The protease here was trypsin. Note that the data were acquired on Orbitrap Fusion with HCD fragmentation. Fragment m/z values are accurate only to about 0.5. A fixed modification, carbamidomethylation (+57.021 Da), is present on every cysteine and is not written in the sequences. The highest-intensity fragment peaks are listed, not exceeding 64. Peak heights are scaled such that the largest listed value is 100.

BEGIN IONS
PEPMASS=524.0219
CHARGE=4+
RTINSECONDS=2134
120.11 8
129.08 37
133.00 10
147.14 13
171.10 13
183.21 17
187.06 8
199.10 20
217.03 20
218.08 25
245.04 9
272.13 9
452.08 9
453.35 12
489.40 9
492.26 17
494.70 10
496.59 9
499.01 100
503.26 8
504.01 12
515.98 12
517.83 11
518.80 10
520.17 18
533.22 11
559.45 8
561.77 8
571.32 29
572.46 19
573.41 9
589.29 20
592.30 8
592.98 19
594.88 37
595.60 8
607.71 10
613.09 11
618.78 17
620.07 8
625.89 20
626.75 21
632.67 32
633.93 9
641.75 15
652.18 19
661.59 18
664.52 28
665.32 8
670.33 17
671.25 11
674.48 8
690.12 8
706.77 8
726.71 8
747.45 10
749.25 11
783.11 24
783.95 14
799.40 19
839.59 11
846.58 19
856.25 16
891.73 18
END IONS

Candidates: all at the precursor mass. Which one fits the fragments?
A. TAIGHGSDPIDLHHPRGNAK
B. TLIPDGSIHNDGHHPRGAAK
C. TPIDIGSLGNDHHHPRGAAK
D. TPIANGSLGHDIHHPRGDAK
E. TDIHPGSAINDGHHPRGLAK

D, that is, TPIANGSLGHDIHHPRGDAK. The number of matched b and y ions is 9 for A, 11 for B, 14 for C, 19 for D and 10 for E.

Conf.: confident
Fragment matches: 129.08 y1-H2O, 147.14 y1, 171.10 a2, 199.10 b2, 218.08 y2, 515.98 y9^2, 594.88 y17^3, 632.67 y18^3, 641.75 y11^2, 670.33 y12^2, 856.25 y16^2, 891.73 y17^2